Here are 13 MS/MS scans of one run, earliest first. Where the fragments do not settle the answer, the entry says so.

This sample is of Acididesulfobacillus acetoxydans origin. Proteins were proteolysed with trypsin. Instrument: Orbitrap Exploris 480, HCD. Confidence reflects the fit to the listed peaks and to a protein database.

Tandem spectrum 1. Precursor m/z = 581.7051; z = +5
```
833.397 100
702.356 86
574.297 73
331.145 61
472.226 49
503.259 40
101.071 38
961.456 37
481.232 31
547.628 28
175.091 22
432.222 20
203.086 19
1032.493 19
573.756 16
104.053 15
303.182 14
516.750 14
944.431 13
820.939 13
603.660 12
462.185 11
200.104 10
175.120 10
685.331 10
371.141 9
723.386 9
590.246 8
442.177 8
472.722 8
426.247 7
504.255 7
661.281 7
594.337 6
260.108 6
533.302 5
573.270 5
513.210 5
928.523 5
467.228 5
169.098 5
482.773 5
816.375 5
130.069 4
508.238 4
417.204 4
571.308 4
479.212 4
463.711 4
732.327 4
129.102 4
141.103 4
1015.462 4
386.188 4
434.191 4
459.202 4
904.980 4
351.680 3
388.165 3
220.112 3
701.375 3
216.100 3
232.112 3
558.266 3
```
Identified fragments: y1 +R = 175.120 | y9++ = 482.773 | y10++ +T = 533.302 | y13++ +AQH = 701.375 | y16++ +PAA = 820.939 | y16+++ = 547.628 | y17+++ +A = 571.308 | y18++ +P = 904.980 | y18+++ = 603.660 | b4 = 426.247 | b6 +PA = 594.337 | b7 +E = 723.386 | b10-H2O++ = 504.255 | imm(Q) = 101.071
Leading candidate: RAPTPAESQSAPAPAAAQHTPAPAARPER, 90%
Chemical formula: C123H198N42O40
Calculated monoisotopic mass: 2903.4750 Da
Protein match: Flagellar biosynthesis protein FlhF (DEACI_0254, A0A8S0WHW0)
Residues: 93-121
Neutral mass: 2903.489 Da
Probably co-isolated: MAQMQAAEQR (2+, m/z 582.27): b2 = 203.086 | y2 = 303.182 | b3 = 331.145 | y3 = 432.222 | b4 = 462.185 | y4 = 503.259 | y5 = 574.297 | b5 = 590.246 | b6 = 661.281 | y6 = 702.356 | y7 = 833.397 | y8 = 961.456 | y9 = 1032.493

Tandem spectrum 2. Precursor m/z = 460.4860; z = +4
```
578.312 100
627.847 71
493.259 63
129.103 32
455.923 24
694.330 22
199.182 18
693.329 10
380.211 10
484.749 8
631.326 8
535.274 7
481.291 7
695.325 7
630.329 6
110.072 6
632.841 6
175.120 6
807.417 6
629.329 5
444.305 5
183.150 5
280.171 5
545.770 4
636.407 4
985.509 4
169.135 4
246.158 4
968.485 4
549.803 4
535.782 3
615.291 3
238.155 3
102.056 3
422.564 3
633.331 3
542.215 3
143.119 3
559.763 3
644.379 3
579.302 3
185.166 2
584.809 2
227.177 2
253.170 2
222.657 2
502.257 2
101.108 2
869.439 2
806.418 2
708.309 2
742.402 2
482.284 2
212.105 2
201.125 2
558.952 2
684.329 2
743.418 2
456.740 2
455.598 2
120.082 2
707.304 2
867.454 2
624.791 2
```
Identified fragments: y1 +R = 175.120 | y5 = 493.259 | b2 +SI = 201.125 | y21-H2O++ = 867.454 | imm(F) = 120.082
Leading candidate: SISISVAGGGGGFGAAGGFGGR, 60%
Neutral mass: 1837.915 Da

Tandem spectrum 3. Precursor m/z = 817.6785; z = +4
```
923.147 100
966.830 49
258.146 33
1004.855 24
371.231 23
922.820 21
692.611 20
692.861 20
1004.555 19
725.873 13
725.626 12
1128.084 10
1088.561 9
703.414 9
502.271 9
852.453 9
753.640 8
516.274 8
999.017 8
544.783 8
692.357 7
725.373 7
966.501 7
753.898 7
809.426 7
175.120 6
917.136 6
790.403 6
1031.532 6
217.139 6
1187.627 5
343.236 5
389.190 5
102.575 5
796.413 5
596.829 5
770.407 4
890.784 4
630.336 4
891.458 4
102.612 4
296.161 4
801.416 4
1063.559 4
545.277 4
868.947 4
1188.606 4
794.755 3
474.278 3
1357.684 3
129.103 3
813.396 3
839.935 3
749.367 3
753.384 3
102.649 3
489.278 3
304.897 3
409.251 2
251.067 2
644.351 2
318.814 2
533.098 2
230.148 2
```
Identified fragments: y1 +R = 175.120 | y4 +KGE = 489.278 | y6 +ME = 749.367 | y9 +PGK = 1031.532 | y9++ = 516.274 | y10 +G = 1088.561 | y10++ = 544.783 | y11 +V = 1187.627 | y19++ = 999.017 | y22+++ +KEK = 794.755 | y26+++ = 922.820 | y27+++ +M = 966.501 | b3 +SGI = 258.146 | b4 +I = 371.231 | b5 +M = 502.271 | a3 = 230.148 | a4 = 343.236 | a5 = 474.278 | internal KME = 389.190
Leading candidate: SGIIMPDTAKEKPQEGEVVAVGPGKMEKGER, 90%
Chemical formula: C139H235N39O47S2
Calculated monoisotopic mass: 3266.6639 Da
Protein match: Co-chaperonin GroES (groES, A0A8S0XB40)
Residues: 23-53
Neutral mass: 3266.685 Da

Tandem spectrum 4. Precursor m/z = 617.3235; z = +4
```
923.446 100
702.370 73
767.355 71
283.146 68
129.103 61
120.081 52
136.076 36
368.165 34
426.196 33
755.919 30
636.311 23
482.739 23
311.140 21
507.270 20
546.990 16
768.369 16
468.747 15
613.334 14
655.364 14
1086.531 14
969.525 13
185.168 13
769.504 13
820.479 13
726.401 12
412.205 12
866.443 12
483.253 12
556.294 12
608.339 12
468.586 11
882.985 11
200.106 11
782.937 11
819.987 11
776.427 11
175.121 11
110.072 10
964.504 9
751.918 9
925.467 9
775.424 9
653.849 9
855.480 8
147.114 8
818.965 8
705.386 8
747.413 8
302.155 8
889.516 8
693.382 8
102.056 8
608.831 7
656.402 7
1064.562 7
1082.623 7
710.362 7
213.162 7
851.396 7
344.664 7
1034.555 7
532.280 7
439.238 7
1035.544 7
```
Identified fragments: y1 +K = 147.114 | y13++ = 653.849 | y14++ +P = 702.370 | y14+++ = 468.586 | y15++ +V = 751.918 | b6++ = 344.664 | b7 +Y = 851.396 | b7++ = 426.196 | b8++ +I = 482.739 | b9++ +V = 532.280 | y1-H2O = 129.103 | imm(E) = 102.056 | imm(H) = 110.072 | imm(F) = 120.081 | imm(Y) = 136.076
Leading candidate: HLNEHGYIVPGLGDAGDRLFGTK, 90%
Chemical formula: C110H168N32O33
Calculated monoisotopic mass: 2465.2452 Da
Protein match: Uracil phosphoribosyltransferase (upp, A0A8S0W1Q9)
Residues: 187-209
Neutral mass: 2465.265 Da
Probably co-isolated: FYGVMEGQFR (2+, m/z 617.29): y1 = 175.121 | b2 = 311.140 | b3 = 368.165 | y4 = 507.270 | y5 = 636.311 | y6 = 767.355 | y8 = 923.446

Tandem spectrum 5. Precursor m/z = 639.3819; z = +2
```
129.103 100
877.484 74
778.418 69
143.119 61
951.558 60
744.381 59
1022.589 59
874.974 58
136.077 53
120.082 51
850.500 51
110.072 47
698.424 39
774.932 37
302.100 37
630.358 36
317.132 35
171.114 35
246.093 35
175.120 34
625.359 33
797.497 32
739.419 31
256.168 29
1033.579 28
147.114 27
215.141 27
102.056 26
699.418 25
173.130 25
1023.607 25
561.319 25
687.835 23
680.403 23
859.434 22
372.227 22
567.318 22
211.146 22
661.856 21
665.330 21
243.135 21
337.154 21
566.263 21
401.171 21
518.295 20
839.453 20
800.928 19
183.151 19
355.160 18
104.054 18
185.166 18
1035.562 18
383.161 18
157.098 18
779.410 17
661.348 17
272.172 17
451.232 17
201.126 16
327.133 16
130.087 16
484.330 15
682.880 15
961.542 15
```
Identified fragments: y1 +K = 147.114 | y5 = 567.318 | y6 +I = 680.403 | y9 +TGI = 951.558 | y10 +A = 1022.589 | b2 +VG = 157.098 | b3 +V = 256.168 | y1-NH3 = 130.087 | a2 = 129.103 | imm(Y) = 136.077
Leading candidate: VGVATGIISGLYK, 99%
Chemical formula: C59H100N14O17
Calculated monoisotopic mass: 1276.7391 Da
Protein match: Glycerol-1-phosphate dehydrogenase [NAD(P)+] (DEACI_1455, A0A8S0WF95)
Residues: 282-294
Neutral mass: 1276.749 Da

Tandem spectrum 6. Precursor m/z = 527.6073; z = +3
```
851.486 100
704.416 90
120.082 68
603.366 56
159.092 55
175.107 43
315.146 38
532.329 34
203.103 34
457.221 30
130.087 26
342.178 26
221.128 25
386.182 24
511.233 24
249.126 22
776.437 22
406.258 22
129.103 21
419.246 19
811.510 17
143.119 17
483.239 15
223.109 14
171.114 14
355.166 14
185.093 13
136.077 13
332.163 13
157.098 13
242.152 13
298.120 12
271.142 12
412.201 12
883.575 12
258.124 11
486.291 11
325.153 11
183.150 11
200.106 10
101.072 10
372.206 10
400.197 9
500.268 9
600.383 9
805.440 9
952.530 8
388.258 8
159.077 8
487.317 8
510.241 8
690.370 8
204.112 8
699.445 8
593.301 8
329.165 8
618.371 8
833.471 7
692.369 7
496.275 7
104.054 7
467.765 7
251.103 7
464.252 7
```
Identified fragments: y3 +LQK = 388.258 | y4 +V = 487.317 | y5 +M = 618.371 | y7 +SA = 776.437 | b2 +SY = 251.103 | y1-H2O = 129.103 | y1-NH3 = 130.087 | a2 = 223.109 | imm(Q) = 101.072 | imm(M) = 104.054 | imm(Y) = 136.077
Leading candidate: SYSPQEISAMVLQK, 90%
Chemical formula: C69H113N17O23S
Calculated monoisotopic mass: 1579.7916 Da
Protein match: Chaperone protein DnaK (dnaK, A0A8S0WDN3)
Residues: 85-98
Neutral mass: 1579.800 Da
Probably co-isolated: TTFTALMLR (2+, m/z 527.30): b2 = 203.103 | y3 = 419.246 | y4 = 532.329 | y5 = 603.366 | y6 = 704.416 | y7 = 851.486 | y8 = 952.530

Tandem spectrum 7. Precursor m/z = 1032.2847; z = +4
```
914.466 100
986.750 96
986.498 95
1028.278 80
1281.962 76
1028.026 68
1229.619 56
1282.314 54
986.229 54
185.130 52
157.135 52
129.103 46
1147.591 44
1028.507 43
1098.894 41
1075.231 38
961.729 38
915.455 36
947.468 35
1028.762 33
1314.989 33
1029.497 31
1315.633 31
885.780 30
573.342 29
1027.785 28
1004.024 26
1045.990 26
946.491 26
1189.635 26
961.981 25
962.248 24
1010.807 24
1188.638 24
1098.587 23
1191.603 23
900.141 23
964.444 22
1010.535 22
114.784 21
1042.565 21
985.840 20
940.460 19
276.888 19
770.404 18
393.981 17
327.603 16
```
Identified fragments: y5 = 573.342 | y8 +PED = 914.466 | y9 +K = 1042.565 | y10 +F = 1189.635 | y24+++ = 900.141 | b2 +AI = 185.130 | b13 = 1315.633 | b19++ = 940.460 | a2 = 157.135 | prec-H2O++++ = 1027.785 | prec-NH3++++ = 1028.026 | prec-NH3++++ 13C = 1028.278
Leading candidate: AIVGTNMFAHESGIHADGALKNPLTYEVFKPEDVGLER, 90%
Chemical formula: C184H285N49O57S
Calculated monoisotopic mass: 4125.0630 Da
Protein match: 2-isopropylmalate synthase 2 (DEACI_2848, A0A8S0VXX2)
Residues: 309-346
Neutral mass: 4125.110 Da

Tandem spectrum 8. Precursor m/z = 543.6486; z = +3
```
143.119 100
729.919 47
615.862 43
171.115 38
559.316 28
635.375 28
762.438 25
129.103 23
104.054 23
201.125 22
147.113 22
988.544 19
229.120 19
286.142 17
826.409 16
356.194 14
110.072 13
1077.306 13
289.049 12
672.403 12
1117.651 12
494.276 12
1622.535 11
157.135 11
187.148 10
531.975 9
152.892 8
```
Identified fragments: y1 +K = 147.113 | y7 = 762.438 | y10++ +NQI = 559.316 | y11++ +L = 615.862 | y12++ +I = 672.403 | y13++ +D = 729.919 | b2 +GL = 171.115 | b3 +D = 286.142 | y1-H2O = 129.103 | y4-NH3++ = 201.125 | a2 = 143.119 | internal LD = 229.120 | internal LNQ = 356.194
Leading candidate: GLDILNQISKETGIK, 90%
Chemical formula: C71H125N19O24
Calculated monoisotopic mass: 1627.9145 Da
Protein match: PIN domain protein (DEACI_0696, A0A8S0XV71)
Residues: 234-248
Neutral mass: 1627.924 Da

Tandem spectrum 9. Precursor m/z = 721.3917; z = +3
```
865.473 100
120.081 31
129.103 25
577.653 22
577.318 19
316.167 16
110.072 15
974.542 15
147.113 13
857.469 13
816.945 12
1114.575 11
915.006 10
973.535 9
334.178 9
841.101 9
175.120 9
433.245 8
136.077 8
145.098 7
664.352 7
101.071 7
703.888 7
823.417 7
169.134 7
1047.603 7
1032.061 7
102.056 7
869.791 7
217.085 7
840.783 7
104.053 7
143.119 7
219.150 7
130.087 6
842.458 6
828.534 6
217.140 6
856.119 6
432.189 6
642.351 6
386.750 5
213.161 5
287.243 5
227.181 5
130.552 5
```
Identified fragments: y1 +R = 175.120 | y15++ = 816.945 | y16++ +P = 865.473 | y17++ +V = 915.006 | y19++ +SF = 1032.061 | b3 +VSF = 334.178 | b4 +V = 433.245 | b3-H2O = 316.167 | imm(E) = 102.056 | imm(F) = 120.081 | imm(Y) = 136.077
Leading candidate: VSFVPPEYRAEAIISGLASR, 90%
Chemical formula: C98H156N26O29
Calculated monoisotopic mass: 2161.1532 Da
Protein match: uroporphyrinogen-III C-methyltransferase (DEACI_2418, A0A8S0X5L2)
Residues: 358-377
Neutral mass: 2161.153 Da

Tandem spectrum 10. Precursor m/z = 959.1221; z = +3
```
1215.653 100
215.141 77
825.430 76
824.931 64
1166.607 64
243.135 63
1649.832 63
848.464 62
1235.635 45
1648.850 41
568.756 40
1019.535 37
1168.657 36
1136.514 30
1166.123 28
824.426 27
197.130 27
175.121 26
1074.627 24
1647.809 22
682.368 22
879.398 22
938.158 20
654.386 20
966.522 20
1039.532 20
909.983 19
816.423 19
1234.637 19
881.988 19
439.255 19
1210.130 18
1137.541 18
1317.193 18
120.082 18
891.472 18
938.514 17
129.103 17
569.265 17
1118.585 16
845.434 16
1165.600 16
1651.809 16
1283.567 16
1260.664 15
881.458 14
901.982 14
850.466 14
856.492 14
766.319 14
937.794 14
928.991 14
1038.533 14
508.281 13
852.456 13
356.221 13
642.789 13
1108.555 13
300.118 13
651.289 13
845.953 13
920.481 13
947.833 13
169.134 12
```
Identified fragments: y1 +R = 175.121 | y8 = 891.472 | y10 +GA = 1019.535 | y11 +V = 1118.585 | y12 +P = 1215.653 | b6 = 651.289 | b7 +D = 766.319 | b8 +I = 879.398 | b10 +QE = 1136.514 | b10++ = 568.756 | b11 +F = 1283.567 | prec-CH4SO+++ = 937.794 | imm(F) = 120.082
Leading candidate: HADNNVDIQEFMVM[Oxidation]PVGAANFAEALR, 55%; else HADNNVDIQEFM[Oxidation]VMPVGAANFAEALR, 35%
Positional isomers that this scan does not fully resolve.
Protein match: Enolase (eno, A0A8S0W6A8)
Residues: 155-180
Neutral mass: 2874.344 Da

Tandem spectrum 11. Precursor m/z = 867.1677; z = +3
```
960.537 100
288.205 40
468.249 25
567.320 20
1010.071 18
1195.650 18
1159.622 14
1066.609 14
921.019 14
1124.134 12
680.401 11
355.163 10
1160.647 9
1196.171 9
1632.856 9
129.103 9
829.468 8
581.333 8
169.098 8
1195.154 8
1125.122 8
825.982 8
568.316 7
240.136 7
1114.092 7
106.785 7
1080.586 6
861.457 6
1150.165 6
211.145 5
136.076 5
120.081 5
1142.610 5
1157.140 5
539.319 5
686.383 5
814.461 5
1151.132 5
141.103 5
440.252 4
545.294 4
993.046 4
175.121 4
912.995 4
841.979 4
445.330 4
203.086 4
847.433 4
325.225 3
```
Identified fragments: y1 +R = 175.121 | y2 +L = 288.205 | y15++ = 825.982 | y18++ +PGD = 960.537 | y19++ +V = 1010.071 | y20++ +L = 1066.609 | y21++ +D = 1124.134 | y23++ +AA = 1195.154 | y24+++ +P = 829.468 | b2 +IP = 211.145 | b5 +AAD = 468.249 | b6 +L = 581.333 | b7 +V = 680.401 | y22-NH3++ = 1151.132 | a5 = 440.252 | internal PA-CO = 141.103 | internal PA = 169.098 | internal PAA = 240.136 | internal PAAD = 355.163 | internal PAADLV = 567.320 | y23++ 13C = 1195.650
Leading candidate: IPAADLVPGDIVLLEAGDRIPADLR, 90%
Chemical formula: C116H195N31O36
Calculated monoisotopic mass: 2598.4381 Da
Protein match: P-type Ca(2+) transporter (DEACI_0138, A0A8S0W547)
Residues: 149-173
Neutral mass: 2598.481 Da

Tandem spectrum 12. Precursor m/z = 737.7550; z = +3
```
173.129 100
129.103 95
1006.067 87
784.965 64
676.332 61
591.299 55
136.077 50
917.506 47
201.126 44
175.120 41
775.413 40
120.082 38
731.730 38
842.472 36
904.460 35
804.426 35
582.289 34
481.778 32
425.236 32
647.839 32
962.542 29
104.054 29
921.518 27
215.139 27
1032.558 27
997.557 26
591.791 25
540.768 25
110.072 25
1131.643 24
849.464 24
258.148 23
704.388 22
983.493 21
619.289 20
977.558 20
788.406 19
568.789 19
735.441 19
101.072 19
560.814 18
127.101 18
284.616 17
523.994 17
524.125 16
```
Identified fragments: y1 +R = 175.120 | y7 = 775.413 | y8 +E = 904.460 | y9 +K = 1032.558 | y10 +V = 1131.643 | y14++ = 784.965 | y15++ +D = 842.472 | y18++ +NGV = 977.558 | y19++ +G = 1006.067 | b2 +SL = 201.126 | b3 +G = 258.148 | y19-NH3++ = 997.557 | b16-NH3++ = 804.426 | a2 = 173.129 | prec-H2O+++ = 731.730 | imm(M) = 104.054
Leading candidate: SLGNGVDPLKVVKEMGADILR, 90%
Chemical formula: C96H167N27O30S
Calculated monoisotopic mass: 2210.2093 Da
Protein match: Isoleucine--tRNA ligase (ileS, A0A8S0W560)
Residues: 598-618
Neutral mass: 2210.243 Da

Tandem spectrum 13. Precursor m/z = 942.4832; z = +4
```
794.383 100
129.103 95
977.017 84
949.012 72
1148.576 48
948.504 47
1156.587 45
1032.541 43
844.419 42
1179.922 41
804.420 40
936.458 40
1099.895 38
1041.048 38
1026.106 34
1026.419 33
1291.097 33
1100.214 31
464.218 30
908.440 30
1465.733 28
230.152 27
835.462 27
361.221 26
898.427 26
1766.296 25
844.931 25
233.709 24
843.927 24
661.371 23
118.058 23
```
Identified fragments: y3 +VSR = 361.221 | y7 = 804.420 | y15++ = 835.462 | y17++ +PE = 948.504 | y18++ +G = 977.017 | y19++ +Q = 1041.048 | y33+++ = 1179.922 | b2 +TK = 230.152 | b15++ = 794.383 | b16++ +V = 843.927 | b18++ +QG = 936.458 | y19-NH3++ = 1032.541 | y17++ 13C = 949.012
Leading candidate: TKAGLFDVSHMGEVDVQGPEALAFVNHLITNDVSR, 60%
Neutral mass: 3765.904 Da